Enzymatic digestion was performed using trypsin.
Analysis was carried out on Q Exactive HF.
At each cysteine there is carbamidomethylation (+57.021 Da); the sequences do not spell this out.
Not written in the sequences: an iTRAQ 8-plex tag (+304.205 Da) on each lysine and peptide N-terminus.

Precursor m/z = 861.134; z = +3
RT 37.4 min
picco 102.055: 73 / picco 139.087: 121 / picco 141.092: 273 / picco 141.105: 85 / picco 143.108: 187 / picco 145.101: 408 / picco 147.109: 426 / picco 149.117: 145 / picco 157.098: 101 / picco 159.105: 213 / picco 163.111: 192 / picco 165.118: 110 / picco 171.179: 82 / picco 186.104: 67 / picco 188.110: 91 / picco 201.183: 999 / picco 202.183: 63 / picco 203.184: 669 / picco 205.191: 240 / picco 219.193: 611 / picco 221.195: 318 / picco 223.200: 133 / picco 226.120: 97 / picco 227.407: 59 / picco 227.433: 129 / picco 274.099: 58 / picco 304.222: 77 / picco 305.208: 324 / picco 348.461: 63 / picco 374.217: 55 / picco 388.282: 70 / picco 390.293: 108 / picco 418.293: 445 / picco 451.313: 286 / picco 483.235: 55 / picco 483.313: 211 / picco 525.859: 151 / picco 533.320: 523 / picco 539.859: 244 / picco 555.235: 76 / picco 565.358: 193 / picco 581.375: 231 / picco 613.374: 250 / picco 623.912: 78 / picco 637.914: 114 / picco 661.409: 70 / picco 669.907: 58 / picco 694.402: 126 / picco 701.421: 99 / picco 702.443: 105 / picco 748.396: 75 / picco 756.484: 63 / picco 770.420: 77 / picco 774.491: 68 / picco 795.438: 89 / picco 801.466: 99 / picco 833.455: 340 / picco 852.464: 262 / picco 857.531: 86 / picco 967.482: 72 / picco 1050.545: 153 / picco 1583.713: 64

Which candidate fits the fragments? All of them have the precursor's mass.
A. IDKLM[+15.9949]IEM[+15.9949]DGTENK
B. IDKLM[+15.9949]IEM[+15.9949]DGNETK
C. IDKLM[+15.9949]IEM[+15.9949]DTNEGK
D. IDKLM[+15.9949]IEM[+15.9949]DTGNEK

A
Per candidate, the matched b and y ions number 12 for A, 10 for B, 9 for C and 10 for D.

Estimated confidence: very high
Assignments: 102.055 (immonium E), 274.099 (internal-DGT), 305.208 (intact tag), 390.293 (a1), 418.293 (b1), 451.313 (y1), 483.313 (b3(2+)), 533.320 (b2), 539.859 (b4(2+)), 565.358 (y2), 613.374 (b5(2+)), 661.409 (b6-NH3(2+)), 669.907 (b6(2+)), 694.402 (y3), 795.438 (y4), 852.464 (y5), 967.482 (y6)